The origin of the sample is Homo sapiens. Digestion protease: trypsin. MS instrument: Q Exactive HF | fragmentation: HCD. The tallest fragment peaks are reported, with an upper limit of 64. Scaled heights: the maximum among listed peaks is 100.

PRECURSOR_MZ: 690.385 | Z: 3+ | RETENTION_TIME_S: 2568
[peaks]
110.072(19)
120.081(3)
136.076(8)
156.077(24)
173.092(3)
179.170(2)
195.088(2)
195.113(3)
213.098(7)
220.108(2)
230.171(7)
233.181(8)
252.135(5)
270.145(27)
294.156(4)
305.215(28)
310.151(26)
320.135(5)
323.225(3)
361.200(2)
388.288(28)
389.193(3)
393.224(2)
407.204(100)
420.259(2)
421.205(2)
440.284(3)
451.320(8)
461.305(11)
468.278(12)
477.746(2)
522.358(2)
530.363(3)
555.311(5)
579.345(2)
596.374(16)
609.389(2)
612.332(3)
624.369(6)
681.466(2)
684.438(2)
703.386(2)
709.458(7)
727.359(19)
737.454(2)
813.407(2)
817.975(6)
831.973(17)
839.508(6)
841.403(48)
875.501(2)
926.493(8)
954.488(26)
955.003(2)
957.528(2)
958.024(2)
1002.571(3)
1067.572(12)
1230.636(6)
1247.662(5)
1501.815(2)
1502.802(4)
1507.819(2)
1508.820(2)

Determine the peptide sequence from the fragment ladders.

Precursor m/z = 690.385, charge = 3+, neutral mass = 2068.133 Da.

y ladder from the C-terminus, baseline water + proton = 19.018:
y1 156.077: +137.059 = H
y2 213.098: +57.021 = G
y3 310.151: +97.053 = P
y4 407.204: +97.053 = P
y5 839.508: +432.304 = K(+304.21)
y6 1002.571: +163.063 = Y
Difference between MH+ and the last y ion: 1066.57 = a gap, left open

b ladder, read from the N-terminal end, beginning with a proton (1.007):
b1 468.278: +467.271 = Y with the terminal +304.21
b2 555.311: +87.033 = S
b3 612.332: +57.021 = G
b4 727.359: +115.027 = D
b5 841.403: +114.044 = N
b6 954.488: +113.085 = L/I
b7 1067.572: +113.084 = L/I
b8 1230.636: +163.064 = Y

Peptide matched to the spectrum: [TMTpro]-YSGDNIIYK[TMTpro]PPGH, computed mass 2068.124 Da. The ladders do not distinguish L from I.

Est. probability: 99%
Labelled peaks: y(1) at 156.077; y(2) at 213.098; y(3) at 310.151; y(4) at 407.204; y(5) at 839.508; y(5)++ at 420.259; y(6) at 1002.571; b(1) at 468.278; b(2) at 555.311; b(3) at 612.332; b(4) at 727.359; b(5) at 841.403; b(6) at 954.488; b(7) at 1067.572; b(8) at 1230.636; b(9)++ at 831.973; b(12)++ at 957.528; y(2)-H2O at 195.088; y(4)-H2O at 389.193; a(1) at 440.284; a(5) at 813.407; a(6) at 926.493; PP internal at 195.113; PPG internal at 252.135; K[TMTpro]P internal at 530.363; YK[TMTpro] internal at 596.374; K[TMTpro]PPG internal at 684.438; IYK[TMTpro] internal at 709.458; H immonium at 110.072; Y immonium at 136.076; whole tag at 305.215; b(12)++ isotope at 958.024